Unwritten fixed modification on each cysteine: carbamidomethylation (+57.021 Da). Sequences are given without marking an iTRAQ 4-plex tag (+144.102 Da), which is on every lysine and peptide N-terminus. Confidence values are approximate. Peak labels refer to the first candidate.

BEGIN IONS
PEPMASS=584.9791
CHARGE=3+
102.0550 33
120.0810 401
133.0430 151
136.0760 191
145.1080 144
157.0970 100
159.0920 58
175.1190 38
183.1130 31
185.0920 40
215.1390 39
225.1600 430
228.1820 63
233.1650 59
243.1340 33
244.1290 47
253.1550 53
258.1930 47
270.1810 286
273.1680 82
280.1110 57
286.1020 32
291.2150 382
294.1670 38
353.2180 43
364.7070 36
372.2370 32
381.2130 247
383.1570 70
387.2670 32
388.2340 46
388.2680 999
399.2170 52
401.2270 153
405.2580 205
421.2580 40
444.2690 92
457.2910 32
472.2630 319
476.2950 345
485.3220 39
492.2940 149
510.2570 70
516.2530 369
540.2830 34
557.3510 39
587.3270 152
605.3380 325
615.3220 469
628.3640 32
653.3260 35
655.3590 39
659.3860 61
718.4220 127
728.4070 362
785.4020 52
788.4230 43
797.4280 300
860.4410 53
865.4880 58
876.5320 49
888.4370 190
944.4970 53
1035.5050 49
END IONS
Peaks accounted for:
102.0550  immonium E
120.0810  immonium F
133.0430  immonium C(cam)
145.1080  cleaved tag
215.1390  int LE-CO
243.1340  int LE
273.1680  b1
291.2150  y1
294.1670  y4-H2O^2
388.2340  y2-NH3
401.2270  b2
405.2580  y2
476.2950  y3
516.2530  b3
587.3270  y4-H2O
605.3380  y4
615.3220  b4
718.4220  y5
728.4070  b5
860.4410  a6
865.4880  y6
888.4370  b6
1035.5050  b7
Best hit: QQDVLCFLEANK (confident)
Chemical formula: C71[13C]6H125N19[15N]2O23S; Precursor mass error: +2.0 ppm; Cleavages seen: 11 of 11; Source protein: Adapter Sh3bgrl (Sh3bgrl, Q9JJU8); Protein positions: 20-31

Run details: Sample from Mus musculus. Conditions of this sample: material: sperm; itraq mix: Cmtm4 knockout and wild type. Digestion was done with trypsin. For these measurements the instrument was Q Exactive.